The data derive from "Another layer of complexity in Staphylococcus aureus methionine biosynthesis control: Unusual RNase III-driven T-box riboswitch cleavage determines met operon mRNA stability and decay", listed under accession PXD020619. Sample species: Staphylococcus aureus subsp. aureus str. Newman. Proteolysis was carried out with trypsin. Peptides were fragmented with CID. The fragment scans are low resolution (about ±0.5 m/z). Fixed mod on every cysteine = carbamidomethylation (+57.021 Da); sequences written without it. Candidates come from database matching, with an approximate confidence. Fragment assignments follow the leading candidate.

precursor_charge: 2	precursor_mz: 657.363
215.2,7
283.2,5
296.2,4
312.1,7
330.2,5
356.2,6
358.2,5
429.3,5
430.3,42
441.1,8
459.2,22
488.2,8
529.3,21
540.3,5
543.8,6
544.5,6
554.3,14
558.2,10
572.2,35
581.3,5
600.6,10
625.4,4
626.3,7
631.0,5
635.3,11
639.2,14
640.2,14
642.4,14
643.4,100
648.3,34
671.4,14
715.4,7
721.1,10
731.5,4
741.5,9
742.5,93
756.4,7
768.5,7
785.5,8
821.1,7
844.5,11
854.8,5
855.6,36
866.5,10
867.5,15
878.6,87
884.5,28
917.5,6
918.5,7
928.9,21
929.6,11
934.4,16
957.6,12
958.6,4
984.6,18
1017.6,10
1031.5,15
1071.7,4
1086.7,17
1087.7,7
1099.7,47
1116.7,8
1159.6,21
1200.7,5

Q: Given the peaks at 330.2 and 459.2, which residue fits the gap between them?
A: Peak-to-peak difference 129.0; matches glutamate (E), residue mass 129.0.

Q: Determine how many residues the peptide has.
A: A total of 11 residues.

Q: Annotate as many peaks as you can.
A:
215.2 → b2
283.2 → y2
312.1 → b3-H2O
330.2 → b3
430.3 → y3
441.1 → b4-H2O
459.2 → b4
529.3 → y4
554.3 → b5-H2O
572.2 → b5
625.4 → y5-H2O
626.3 → y5-NH3
643.4 → y5
648.3 → parent-H2O++
671.4 → b6
742.5 → y6
768.5 → b7-NH3
785.5 → b7
855.6 → y7
866.5 → b8-H2O
867.5 → b8-NH3
884.5 → b8
984.6 → y8
1031.5 → b9
1099.7 → y9
1159.6 → b10
1200.7 → y10

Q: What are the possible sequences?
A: LTDELVNVFQK[Label:13C(6)15N(2)] [99%]